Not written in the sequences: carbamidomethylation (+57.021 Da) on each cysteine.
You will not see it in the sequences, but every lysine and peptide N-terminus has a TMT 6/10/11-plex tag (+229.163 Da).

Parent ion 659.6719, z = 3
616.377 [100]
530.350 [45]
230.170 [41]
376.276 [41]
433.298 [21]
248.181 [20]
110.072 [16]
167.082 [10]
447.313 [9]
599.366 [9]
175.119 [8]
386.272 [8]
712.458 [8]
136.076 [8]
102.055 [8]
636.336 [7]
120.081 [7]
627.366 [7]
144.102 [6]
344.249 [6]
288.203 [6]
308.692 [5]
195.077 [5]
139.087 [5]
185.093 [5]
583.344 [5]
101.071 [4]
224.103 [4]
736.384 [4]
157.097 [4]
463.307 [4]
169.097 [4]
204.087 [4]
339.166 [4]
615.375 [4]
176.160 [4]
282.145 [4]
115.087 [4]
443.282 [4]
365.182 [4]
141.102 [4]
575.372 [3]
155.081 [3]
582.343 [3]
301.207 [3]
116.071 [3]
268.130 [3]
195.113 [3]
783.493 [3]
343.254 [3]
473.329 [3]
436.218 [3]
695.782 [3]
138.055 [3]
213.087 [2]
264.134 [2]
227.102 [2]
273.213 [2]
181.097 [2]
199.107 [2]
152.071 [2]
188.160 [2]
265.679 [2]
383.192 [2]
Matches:
1. RFT[Phospho]PPSTALS[Phospho]PGK	95%
Chemical formula: C77[13C]8H141N19[15N]2O28P2
Calculated monoisotopic mass: 1975.9939 Da
Protein match: Runt-related transcription factor 1 (RUNX1, Q01196)
Marked peaks: 120.081 = F immonium, 155.081 = PG internal, 157.097 = PS-CO internal, 167.082 = PS-H2O internal, 185.093 = PS internal, 195.113 = PP internal, 230.170 = cleaved tag, 264.134 = PPS-H2O internal, 265.679 = y3 2+, 282.145 = PPS internal, 308.692 = b3-H3PO4 2+, 376.276 = y1, 383.192 = PPST internal, 386.272 = b1, 433.298 = y2, 530.350 = y3, 583.344 = y10-H3PO4 2+, 599.366 = y4-H3PO4, 616.377 = b3-H3PO4, 712.458 = y5-H3PO4, 783.493 = y6-H3PO4

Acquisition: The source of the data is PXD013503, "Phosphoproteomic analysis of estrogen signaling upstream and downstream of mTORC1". Origin (species): Homo sapiens. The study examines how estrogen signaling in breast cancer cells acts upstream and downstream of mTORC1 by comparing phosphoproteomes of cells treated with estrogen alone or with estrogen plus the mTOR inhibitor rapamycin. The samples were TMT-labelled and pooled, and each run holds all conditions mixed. Recorded for this sample: strain: MCF-7; material: cells; mixed conditions: estrogen; estrogen plus rapamycin. The instrument used was Q Exactive.